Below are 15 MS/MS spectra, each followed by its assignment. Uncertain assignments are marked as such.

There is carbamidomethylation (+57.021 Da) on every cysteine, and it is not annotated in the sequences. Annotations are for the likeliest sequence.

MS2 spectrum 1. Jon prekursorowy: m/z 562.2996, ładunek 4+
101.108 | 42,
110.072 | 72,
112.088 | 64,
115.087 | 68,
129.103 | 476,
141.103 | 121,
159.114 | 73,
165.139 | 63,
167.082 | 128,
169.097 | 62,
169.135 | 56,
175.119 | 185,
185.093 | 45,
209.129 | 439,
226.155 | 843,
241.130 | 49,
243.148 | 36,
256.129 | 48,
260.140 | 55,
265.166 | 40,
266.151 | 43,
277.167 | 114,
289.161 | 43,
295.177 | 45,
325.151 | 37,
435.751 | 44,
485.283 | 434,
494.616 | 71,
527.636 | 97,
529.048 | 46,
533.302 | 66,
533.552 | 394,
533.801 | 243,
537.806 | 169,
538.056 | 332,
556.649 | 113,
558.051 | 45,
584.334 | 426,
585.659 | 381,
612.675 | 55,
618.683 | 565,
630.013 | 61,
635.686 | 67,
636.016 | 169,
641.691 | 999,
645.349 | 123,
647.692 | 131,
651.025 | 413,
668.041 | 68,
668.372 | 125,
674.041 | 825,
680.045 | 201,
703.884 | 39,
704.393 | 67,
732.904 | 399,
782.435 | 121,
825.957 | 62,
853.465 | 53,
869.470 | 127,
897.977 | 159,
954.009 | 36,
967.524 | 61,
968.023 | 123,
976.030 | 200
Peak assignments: 175.12: y1 +R, 289.16: y3 +GG, 485.28: y5 +PV, 243.15: y5 2+, 435.75: y9 2+, 584.33: y12 2+ +PSI, 494.62: y15 3+ +GTR, 527.64: y16 3+ +V, 556.65: y17 3+ +S, 585.66: y18 3+ +S, 618.68: y19 3+ +V, 226.16: b2 +KP, 853.47: y9-NH3, 704.39: y14-NH3 2+, 732.90: y15-NH3 2+, 782.44: y16-NH3 2+, 825.96: y17-NH3 2+, 869.47: y18-NH3 2+, 209.13: b2-NH3, 295.18: b3-H3PO4, 668.37: b14-H3PO4 2+, 101.11: a1, 537.81: precursor-H3PO4 4+, 167.08: internal PS-H2O, 185.09: internal PS, 112.09: immonium R-NH3, 538.06: precursor-H3PO4 4+ iso1
Match: KPS(ph)VSSVGTRPSIGATRPVGGR
Certainty: 0.40
Other contenders: KPSVSS(ph)VGTRPSIGATRPVGGR (0.30); KPSVS(ph)SVGTRPSIGATRPVGGR (0.25)
Too few site-determining ions to place the modification firmly.

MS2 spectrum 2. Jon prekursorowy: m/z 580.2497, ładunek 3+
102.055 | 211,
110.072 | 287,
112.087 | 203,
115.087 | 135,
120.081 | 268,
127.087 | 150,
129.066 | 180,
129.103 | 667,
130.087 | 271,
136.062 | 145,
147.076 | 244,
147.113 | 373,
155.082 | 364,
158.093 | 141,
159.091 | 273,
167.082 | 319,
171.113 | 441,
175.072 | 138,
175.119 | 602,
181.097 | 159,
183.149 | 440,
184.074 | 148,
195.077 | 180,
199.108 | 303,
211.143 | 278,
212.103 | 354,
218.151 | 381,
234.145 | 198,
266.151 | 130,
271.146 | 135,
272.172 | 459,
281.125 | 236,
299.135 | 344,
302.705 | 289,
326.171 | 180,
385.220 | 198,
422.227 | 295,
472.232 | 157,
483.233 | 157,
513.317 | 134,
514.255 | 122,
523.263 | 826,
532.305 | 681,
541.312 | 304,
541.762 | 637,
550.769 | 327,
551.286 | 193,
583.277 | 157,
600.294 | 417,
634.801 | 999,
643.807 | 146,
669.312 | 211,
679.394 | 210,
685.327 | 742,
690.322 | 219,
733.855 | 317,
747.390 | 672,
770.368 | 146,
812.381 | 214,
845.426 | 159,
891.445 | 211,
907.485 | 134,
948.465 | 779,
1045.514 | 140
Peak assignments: 175.12: y1 +R, 175.07: b2 +SS, 158.09: y1-NH3, 472.23: y4-H3PO4, 600.29: y5-H3PO4, 541.76: y10-H3PO4 2+, 634.80: y11-H3PO4 2+, 685.33: y12-H3PO4 2+, 733.86: y13-H3PO4 2+, 812.38: b8-NH3, 690.32: b13-H2O 2+, 147.08: a2, 112.09: immonium R-NH3, 159.09: immonium W
Match: SSPTWGGRPDQPMS(ph)R
Certainty: 0.99

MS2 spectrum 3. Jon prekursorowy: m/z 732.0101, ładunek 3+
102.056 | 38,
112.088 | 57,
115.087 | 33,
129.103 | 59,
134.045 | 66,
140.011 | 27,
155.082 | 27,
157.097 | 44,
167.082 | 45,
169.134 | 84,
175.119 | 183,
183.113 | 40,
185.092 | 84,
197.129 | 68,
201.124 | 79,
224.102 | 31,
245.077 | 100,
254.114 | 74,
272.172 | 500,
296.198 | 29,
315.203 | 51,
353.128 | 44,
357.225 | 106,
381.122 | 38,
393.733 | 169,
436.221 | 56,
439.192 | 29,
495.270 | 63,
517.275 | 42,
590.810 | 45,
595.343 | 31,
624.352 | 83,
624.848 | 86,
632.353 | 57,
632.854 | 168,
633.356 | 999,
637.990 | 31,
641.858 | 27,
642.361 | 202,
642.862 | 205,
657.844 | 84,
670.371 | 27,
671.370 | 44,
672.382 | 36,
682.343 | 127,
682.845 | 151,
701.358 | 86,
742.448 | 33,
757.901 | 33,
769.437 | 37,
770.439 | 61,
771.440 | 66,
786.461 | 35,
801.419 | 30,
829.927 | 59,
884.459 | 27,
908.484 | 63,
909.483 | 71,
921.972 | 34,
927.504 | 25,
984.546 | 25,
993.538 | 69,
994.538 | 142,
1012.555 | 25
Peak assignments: 175.12: y1 +R, 517.28: y5, 786.46: y7 +LR, 393.73: y7 2+, 657.84: y13 2+, 701.36: y14 2+ +S, 757.90: y15 2+ +L, 801.42: y16 2+ +S, 829.93: y17 2+ +G, 921.97: y19 2+ +PS, 185.09: b2 +SP, 769.44: y7-NH3, 884.46: y8-NH3, 167.08: b2-H2O, 254.11: b3-H3PO4, 157.10: a2, 112.09: immonium R-NH3
Match: SPS(ph)PSGSLSPSSAADLRPSSAR
Certainty: 0.55
Other contenders: S(ph)PSPSGSLSPSSAADLRPSSAR (0.35)
Too few site-determining ions to place the modification firmly.

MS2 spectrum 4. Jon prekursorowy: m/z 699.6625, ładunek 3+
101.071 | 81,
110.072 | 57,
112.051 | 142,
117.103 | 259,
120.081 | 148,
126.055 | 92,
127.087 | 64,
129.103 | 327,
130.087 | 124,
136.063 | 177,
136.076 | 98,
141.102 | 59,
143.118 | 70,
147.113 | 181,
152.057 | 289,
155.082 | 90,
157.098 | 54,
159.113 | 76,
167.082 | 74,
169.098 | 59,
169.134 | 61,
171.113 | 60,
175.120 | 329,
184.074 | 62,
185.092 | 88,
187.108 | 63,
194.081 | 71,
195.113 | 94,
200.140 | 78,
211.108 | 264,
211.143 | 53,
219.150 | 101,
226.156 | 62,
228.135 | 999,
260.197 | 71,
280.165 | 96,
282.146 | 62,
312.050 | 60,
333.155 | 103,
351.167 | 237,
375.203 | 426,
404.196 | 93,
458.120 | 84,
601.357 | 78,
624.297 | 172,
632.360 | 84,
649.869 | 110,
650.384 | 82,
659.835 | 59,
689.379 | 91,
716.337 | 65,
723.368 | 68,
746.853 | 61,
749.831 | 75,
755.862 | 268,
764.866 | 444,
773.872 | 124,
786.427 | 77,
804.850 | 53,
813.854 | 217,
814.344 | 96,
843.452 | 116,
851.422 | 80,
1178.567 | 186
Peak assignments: 175.12: y1 +R, 632.36: y6, 689.38: y7 +G, 786.43: y8 +P, 843.45: y9 +G, 171.11: b2 +GL, 143.12: a2, 120.08: immonium F
Match: GLAS(ph)PRT(ph)PGSAVGPGPGGFVR
Certainty: 0.40
Other contenders: GLAS(ph)PRTPGS(ph)AVGPGPGGFVR (0.35); GLASPRT(ph)PGS(ph)AVGPGPGGFVR (0.15)
Too few site-determining ions to place the modification firmly.

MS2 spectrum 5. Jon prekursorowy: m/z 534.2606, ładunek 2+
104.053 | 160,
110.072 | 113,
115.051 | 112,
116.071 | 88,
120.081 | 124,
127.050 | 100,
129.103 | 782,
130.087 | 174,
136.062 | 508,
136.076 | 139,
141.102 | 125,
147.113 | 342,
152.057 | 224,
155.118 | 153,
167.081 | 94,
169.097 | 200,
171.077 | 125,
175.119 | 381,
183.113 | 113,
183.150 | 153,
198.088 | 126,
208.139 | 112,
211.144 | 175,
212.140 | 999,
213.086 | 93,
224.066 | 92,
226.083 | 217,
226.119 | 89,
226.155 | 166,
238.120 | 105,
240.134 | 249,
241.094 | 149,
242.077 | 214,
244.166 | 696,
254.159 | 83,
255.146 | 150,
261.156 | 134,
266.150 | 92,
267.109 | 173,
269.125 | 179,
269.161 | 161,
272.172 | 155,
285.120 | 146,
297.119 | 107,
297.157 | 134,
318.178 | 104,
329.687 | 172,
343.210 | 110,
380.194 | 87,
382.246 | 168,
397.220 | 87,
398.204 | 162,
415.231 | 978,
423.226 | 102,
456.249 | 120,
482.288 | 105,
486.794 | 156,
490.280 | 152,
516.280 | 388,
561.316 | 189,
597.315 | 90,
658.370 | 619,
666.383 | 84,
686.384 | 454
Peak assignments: 147.11: y1 +K, 261.16: y2 +N, 318.18: y3 +G, 415.23: y4 +P, 516.28: y5 +T, 686.38: y7 +GI, 129.10: y1-H2O, 130.09: y1-NH3, 397.22: y4-H2O, 398.20: y4-NH3, 171.08: b2-H3PO4, 269.13: internal PGN
Match: TS(ph)LGITPGNK
Certainty: 0.65
Other contenders: T(ph)SLGITPGNK (0.30)
Too few site-determining ions to place the modification firmly.

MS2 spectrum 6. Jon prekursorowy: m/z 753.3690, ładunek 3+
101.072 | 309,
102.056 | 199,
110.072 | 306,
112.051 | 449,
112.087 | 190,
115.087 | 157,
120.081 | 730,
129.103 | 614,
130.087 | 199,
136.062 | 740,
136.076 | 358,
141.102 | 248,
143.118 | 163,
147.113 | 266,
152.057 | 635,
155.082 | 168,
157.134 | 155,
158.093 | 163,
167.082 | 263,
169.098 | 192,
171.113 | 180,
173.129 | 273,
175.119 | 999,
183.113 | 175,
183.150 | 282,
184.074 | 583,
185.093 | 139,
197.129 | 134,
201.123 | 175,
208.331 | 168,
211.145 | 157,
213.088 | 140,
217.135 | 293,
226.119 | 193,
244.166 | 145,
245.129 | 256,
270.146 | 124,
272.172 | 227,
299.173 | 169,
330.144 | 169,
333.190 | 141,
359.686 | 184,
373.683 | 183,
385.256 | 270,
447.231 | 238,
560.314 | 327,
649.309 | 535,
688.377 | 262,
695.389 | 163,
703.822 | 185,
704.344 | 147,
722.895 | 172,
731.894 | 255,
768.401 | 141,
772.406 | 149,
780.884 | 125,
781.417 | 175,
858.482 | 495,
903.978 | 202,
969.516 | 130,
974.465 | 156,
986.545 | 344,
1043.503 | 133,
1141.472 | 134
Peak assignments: 175.12: y1 +R, 333.19: y3 +GT, 447.23: y4 +N, 560.31: y5 +L, 688.38: y6 +Q, 858.48: y8 +GL, 986.55: y9 +Q, 158.09: y1-NH3, 969.52: y9-NH3, 649.31: b7-H3PO4, 373.68: b8-H3PO4 2+, 974.47: b10-H3PO4, 1141.47: b11-H2O, 299.17: internal IQG, 101.07: immonium Q, 112.09: immonium R-NH3
Match: (pyro)-QRTGPGS(ph)PLDSIQGLQLNGTR
Certainty: 0.90
Other contenders: (pyro)-QRT(ph)GPGSPLDSIQGLQLNGTR (0.10)
Too few site-determining ions to place the modification firmly.

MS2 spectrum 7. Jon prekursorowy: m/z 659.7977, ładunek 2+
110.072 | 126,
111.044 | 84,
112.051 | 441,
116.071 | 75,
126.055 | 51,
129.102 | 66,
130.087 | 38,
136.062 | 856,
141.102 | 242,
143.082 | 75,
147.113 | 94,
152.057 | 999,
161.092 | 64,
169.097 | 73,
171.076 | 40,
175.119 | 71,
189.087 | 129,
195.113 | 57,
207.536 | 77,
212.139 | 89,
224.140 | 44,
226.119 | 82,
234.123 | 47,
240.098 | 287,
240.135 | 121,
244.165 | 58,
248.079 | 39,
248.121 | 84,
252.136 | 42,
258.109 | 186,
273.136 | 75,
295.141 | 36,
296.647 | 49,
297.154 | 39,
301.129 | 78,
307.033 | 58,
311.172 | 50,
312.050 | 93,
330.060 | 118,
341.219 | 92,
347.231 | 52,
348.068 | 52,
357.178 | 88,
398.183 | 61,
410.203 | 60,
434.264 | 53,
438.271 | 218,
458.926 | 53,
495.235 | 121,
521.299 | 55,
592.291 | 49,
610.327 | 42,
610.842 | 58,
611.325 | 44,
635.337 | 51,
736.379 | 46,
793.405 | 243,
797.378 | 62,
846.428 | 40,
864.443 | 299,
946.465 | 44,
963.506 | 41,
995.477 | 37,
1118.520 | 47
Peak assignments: 147.11: y1 +K, 347.23: y3 +SI, 434.26: y4 +S, 521.30: y5 +S, 635.34: y6 +N, 736.38: y7 +T, 793.41: y8 +G, 864.44: y9 +A, 963.51: y10 +V, 189.09: b2 +ST, 129.10: y1-H2O, 130.09: y1-NH3, 846.43: y9-H2O, 171.08: b2-H2O, 258.11: b3-H3PO4, 357.18: b4-H3PO4, 161.09: a2
Match: STS(ph)VAGTNSSSIK
Certainty: 0.90
Other contenders: S(ph)TSVAGTNSSSIK (0.05)
Too few site-determining ions to place the modification firmly.

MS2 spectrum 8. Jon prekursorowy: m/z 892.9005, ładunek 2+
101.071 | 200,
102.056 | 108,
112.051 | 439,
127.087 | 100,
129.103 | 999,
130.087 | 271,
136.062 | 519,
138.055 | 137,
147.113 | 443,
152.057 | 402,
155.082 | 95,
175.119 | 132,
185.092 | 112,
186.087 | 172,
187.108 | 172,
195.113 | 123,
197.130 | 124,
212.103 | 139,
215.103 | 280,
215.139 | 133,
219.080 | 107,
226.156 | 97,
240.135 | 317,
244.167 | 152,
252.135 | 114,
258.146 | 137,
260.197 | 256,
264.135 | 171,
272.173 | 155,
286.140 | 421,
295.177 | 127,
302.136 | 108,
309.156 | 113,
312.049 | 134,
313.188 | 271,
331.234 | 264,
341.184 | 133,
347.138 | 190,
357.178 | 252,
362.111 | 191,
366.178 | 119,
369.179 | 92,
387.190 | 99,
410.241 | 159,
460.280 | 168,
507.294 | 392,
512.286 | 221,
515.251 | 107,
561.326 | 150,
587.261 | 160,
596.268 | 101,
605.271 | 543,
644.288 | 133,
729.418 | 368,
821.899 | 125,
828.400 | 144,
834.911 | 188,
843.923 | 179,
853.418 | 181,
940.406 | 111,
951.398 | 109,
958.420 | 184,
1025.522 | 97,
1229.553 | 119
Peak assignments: 147.11: y1 +K, 260.20: y2 +L, 331.23: y3 +A, 460.28: y4 +E, 561.33: y5 +T, 729.42: y7 +PA, 258.15: b2 +KE, 387.19: b3 +E, 515.25: b5 +GA, 644.29: b6 +E, 129.10: y1-H2O, 130.09: y1-NH3, 240.14: b2-H2O, 369.18: b3-H2O, 958.42: b10-H3PO4, 843.92: precursor-H3PO4 2+, 302.14: internal ATE, 102.06: immonium E
Match: KEEGAEGSTS(ph)PATEALK
Certainty: 0.70
Other contenders: KEEGAEGS(ph)TSPATEALK (0.20); KEEGAEGST(ph)SPATEALK (0.10)
Too few site-determining ions to place the modification firmly.

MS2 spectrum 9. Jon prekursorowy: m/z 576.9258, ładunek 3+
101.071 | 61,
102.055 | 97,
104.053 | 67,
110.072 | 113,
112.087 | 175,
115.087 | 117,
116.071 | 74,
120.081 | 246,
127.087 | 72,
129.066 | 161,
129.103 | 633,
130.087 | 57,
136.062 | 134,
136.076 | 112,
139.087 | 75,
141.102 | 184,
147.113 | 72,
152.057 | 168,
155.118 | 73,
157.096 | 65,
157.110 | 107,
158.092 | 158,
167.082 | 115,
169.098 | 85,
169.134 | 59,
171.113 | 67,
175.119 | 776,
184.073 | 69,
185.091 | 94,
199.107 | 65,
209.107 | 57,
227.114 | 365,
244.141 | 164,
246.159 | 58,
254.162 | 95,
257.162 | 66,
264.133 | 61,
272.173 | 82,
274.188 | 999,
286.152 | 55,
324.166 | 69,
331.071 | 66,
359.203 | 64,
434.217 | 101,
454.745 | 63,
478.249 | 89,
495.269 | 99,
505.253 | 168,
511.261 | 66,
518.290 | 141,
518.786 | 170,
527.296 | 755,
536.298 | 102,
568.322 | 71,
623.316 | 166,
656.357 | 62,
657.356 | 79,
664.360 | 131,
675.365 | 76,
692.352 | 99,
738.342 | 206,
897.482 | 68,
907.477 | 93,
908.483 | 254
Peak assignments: 175.12: y1 +R, 434.22: y3 +MQ, 505.25: y4 +A, 675.37: y6 +GL, 157.11: y1-H2O, 158.09: y1-NH3, 286.15: y2-NH3, 169.10: b2-H2O, 511.26: b5-H2O, 101.07: immonium Q, 104.05: immonium M, 112.09: immonium R-NH3
Match: SVDNLDVS(ph)GSGLAMQR
Certainty: 0.45
Other contenders: SVDNLDVSGS(ph)GLAMQR (0.25); S(ph)VDNLDVSGSGLAMQR (0.15)
Too few site-determining ions to place the modification firmly.

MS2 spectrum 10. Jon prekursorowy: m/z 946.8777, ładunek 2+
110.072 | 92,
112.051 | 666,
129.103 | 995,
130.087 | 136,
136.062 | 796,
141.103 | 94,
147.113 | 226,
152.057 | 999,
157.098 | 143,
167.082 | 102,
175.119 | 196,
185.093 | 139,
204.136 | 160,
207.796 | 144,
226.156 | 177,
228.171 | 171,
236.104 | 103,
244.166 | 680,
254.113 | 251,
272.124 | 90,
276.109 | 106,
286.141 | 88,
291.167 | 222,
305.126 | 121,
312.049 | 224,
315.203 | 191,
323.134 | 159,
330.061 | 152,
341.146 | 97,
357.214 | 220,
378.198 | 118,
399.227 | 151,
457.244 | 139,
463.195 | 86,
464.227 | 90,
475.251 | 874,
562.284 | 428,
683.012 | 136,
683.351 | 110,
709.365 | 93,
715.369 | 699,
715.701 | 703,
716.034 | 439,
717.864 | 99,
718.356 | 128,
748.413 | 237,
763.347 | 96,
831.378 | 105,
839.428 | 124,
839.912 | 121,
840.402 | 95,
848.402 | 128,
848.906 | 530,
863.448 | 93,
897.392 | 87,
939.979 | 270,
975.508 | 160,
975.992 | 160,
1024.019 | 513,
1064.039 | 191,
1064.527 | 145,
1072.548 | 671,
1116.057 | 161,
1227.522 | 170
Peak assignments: 147.11: y1 +K, 244.17: y2 +P, 315.20: y3 +A, 831.38: y7, 228.17: b2 +VK, 357.21: b3 +E, 129.10: y1-H2O, 130.09: y1-NH3, 226.16: y2-H2O
Match: VKEIT(ph)S(ph)EDEEEEAPK
Certainty: 0.90

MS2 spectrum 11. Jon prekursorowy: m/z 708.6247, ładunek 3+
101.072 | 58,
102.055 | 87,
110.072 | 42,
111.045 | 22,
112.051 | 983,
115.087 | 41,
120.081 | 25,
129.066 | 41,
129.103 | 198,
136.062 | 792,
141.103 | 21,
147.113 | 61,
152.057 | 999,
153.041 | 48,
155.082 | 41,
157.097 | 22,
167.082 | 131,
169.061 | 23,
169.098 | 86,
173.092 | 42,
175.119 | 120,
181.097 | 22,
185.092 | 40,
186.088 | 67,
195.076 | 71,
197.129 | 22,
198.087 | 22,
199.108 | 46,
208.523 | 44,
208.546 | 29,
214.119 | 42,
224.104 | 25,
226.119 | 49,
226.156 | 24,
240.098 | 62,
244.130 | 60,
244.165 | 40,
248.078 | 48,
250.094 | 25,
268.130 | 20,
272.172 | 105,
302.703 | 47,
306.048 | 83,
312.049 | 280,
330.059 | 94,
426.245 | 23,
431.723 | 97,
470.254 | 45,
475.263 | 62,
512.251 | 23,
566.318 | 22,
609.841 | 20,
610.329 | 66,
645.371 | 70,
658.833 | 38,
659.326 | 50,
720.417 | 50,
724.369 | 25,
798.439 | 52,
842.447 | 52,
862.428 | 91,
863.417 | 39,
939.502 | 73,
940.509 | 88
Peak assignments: 147.11: y1 +K, 862.43: y7, 431.72: y7 2+, 186.09: b2 +AN, 129.10: y1-H2O, 798.44: y7-CH4SO, 169.06: b2-NH3, 101.07: immonium Q, 102.06: immonium E
Match: ANNTIT(ph)PSSS(ph)EPEM(ox)TQIK
Certainty: 0.15
Other contenders: ANNT(ph)IT(ph)PSSSEPEM(ox)TQIK (0.10); ANNTIT(ph)PSS(ph)SEPEM(ox)TQIK (0.10); ANNTIT(ph)PS(ph)SSEPEM(ox)TQIK (0.05)
Too few site-determining ions to place the modification firmly.

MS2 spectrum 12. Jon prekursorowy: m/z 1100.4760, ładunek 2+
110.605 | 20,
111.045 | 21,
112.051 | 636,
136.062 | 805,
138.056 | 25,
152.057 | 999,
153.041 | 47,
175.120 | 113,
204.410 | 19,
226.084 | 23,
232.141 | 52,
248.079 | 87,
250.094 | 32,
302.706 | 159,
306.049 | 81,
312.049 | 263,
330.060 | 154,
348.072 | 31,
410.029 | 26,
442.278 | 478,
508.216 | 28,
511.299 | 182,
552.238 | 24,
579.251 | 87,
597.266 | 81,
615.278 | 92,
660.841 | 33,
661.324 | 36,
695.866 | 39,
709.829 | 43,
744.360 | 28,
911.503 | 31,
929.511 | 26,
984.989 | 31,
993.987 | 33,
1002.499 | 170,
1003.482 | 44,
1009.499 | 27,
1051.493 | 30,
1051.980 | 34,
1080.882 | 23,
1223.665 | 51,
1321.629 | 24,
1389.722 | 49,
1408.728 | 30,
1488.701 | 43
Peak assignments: 175.12: y1 +R, 232.14: y2 +G, 442.28: y4 +PL, 1009.50: y10, 1321.63: y13 +PTN, 661.32: y13 2+, 615.28: b8, 511.30: y5-H3PO4, 911.50: y10-H3PO4, 1223.67: y13-H3PO4, 744.36: y15-H3PO4 2+, 597.27: b8-H2O, 1051.49: precursor-H3PO4 2+
Match: AGPSSSGAPS(ph)PTNGGSAKS(ph)PLGR
Certainty: 0.85

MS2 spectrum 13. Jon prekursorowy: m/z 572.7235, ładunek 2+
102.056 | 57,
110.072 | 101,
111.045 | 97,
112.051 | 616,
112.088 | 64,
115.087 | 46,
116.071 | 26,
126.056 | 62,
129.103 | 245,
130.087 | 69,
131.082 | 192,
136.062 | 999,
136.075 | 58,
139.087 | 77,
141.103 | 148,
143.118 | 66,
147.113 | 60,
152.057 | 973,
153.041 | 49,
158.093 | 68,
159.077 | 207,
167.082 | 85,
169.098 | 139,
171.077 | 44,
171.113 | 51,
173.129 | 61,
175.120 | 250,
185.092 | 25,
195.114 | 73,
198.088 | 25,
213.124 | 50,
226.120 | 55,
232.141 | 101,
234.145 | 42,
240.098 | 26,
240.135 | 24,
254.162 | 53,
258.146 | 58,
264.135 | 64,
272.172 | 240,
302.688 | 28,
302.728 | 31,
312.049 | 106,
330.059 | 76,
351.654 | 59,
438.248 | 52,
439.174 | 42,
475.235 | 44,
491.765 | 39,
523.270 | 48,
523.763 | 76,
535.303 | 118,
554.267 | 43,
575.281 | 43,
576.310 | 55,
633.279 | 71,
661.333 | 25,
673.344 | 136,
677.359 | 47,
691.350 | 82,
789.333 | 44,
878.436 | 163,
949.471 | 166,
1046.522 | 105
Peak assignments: 175.12: y1 +R, 272.17: y2 +P, 439.17: y3 +S(ph), 633.28: y5 +PP, 159.08: b2 +SA, 258.15: b3 +V, 158.09: y1-NH3, 254.16: y2-H2O, 438.25: y4-H3PO4, 535.30: y5-H3PO4, 351.65: y6-H3PO4 2+, 789.33: y7-H3PO4, 240.14: b3-H2O, 131.08: a2, 112.09: immonium R-NH3
Match: SAVSS(ph)PPS(ph)PR
Certainty: 0.85
Other contenders: SAVS(ph)SPPS(ph)PR (0.15)
Too few site-determining ions to place the modification firmly.

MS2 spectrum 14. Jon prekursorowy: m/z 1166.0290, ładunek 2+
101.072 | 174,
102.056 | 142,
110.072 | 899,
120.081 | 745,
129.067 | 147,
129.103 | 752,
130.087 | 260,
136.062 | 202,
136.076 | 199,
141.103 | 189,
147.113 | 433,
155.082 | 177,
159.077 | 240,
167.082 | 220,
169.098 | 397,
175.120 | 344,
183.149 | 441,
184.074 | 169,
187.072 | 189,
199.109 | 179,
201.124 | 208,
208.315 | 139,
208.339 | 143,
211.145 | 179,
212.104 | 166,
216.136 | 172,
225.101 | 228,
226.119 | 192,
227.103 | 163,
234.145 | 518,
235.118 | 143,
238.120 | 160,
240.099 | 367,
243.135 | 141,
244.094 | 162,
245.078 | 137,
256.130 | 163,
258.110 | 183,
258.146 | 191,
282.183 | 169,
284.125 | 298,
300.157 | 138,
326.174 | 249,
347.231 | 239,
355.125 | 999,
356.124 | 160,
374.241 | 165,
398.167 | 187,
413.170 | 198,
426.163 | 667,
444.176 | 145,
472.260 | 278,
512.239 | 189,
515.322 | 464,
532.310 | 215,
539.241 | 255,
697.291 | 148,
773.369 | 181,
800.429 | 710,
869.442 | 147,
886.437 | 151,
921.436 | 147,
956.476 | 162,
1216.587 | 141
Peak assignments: 147.11: y1 +K, 374.24: y3 +NL, 532.31: y5 +SA, 800.43: y8 +PGN, 258.11: b2 +EQ, 444.18: b4 +DA, 129.10: y1-H2O, 130.09: y1-NH3, 869.44: y9-H3PO4, 956.48: y10-H3PO4, 240.10: b2-H2O, 355.13: b3-H2O, 426.16: b4-H2O, 539.24: b5-H2O, 102.06: a1, 300.16: internal DAI, 101.07: immonium Q, 120.08: immonium F
Match: EQDAIESLLFMSS(ph)PGNSANLK
Certainty: 0.65
Other contenders: EQDAIESLLFMS(ph)SPGNSANLK (0.10); EQDAIES(ph)LLFMSSPGNSANLK (0.10)
Too few site-determining ions to place the modification firmly.

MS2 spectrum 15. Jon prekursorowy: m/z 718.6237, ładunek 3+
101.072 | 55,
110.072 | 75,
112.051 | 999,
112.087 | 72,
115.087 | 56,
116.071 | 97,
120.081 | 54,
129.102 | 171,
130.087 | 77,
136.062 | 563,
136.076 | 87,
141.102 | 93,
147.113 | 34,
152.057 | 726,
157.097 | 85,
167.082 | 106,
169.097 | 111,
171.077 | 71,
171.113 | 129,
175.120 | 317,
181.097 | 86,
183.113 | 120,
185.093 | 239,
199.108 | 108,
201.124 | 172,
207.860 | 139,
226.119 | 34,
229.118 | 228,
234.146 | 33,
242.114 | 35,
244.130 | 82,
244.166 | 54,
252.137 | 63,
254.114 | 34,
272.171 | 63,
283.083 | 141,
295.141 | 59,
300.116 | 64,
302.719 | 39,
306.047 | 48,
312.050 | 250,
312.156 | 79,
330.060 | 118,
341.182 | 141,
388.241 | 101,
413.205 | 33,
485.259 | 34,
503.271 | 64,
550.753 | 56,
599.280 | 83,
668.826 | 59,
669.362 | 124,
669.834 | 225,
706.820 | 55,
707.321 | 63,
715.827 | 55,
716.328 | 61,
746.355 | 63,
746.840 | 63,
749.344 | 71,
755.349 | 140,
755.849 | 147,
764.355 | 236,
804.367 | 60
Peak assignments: 175.12: y1 +R, 388.24: y3 +GR, 503.27: y4 +D, 252.14: y4 2+, 229.12: b2 +LD, 485.26: y4-H2O, 312.16: b3-H2O, 413.21: b4-H3PO4, 201.12: a2, 112.09: immonium R-NH3
Match: LDTT(ph)PT(ph)NSSNMTLDDGRR
Certainty: 0.10
Other contenders: LDTT(ph)PTNS(ph)SNMTLDDGRR (0.10); LDTT(ph)PTNSSNMT(ph)LDDGRR (0.10); LDTT(ph)PTNSS(ph)NMTLDDGRR (0.10)
Too few site-determining ions to place the modification firmly.

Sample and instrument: The sample analysed here came from Neurospora crassa. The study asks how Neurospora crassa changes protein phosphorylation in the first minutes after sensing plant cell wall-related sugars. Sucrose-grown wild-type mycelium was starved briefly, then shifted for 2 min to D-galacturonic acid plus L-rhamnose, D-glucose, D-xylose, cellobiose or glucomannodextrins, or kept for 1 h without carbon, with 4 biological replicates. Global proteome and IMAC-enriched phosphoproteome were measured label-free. Peptides were generated by digestion with trypsin. The peptides were measured on Q Exactive.